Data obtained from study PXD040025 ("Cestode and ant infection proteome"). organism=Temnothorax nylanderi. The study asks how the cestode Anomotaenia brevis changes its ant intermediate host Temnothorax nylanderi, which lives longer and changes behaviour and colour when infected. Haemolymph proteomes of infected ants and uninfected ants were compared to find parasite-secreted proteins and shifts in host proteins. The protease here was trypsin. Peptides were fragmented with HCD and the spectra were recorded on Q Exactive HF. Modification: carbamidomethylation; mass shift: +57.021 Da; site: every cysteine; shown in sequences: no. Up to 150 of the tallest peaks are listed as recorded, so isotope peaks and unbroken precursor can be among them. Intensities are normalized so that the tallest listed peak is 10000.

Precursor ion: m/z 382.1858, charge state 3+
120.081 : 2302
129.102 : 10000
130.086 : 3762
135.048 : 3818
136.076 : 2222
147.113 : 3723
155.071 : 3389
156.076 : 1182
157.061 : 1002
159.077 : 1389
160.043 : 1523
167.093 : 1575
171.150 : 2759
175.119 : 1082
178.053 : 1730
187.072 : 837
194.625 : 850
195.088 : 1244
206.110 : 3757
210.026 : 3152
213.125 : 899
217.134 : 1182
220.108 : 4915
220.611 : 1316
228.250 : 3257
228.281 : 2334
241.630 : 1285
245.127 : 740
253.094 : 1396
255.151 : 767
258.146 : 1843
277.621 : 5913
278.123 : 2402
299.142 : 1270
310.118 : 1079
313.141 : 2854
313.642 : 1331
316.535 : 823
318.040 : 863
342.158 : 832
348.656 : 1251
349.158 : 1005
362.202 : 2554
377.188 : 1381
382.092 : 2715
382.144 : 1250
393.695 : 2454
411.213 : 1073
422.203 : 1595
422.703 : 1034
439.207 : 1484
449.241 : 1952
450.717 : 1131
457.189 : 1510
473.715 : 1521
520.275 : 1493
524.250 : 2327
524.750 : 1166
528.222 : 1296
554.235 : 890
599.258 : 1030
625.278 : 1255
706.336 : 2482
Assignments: 120.081 imm(F), 129.102 y1-H2O, 130.086 y1-NH3, 147.113 y1, 159.077 internal-AS, 167.093 internal-GH-CO, 187.072 internal-DA, 195.088 internal-GH, 217.134 a2, 220.108 b4(2+), 220.611 b4(2+) iso1, 245.127 b2, 253.094 internal-HD, 258.146 y2-NH3, 277.621 b5(2+), 278.123 b5(2+) iso1, 313.141 b6(2+), 313.642 b6(2+) iso1, 342.158 internal-FGH, 348.656 b7(2+), 349.158 b7(2+) iso1, 362.202 y3, 411.213 a4, 422.203 y8(2+), 422.703 y8(2+) iso1, 439.207 b4, 449.241 y4, 450.717 y9(2+), 520.275 y5, 524.250 y10(2+), 524.750 y10(2+) iso1, 554.235 b5, 625.278 b6, 706.336 y7
Call: PFGHDAASSQK - 0.99
Chemical formula: C49H73N15O17; Share of listed intensity explained: 58%; Cleavages seen: 9 of 10; Measured neutral mass: 1143.536 Da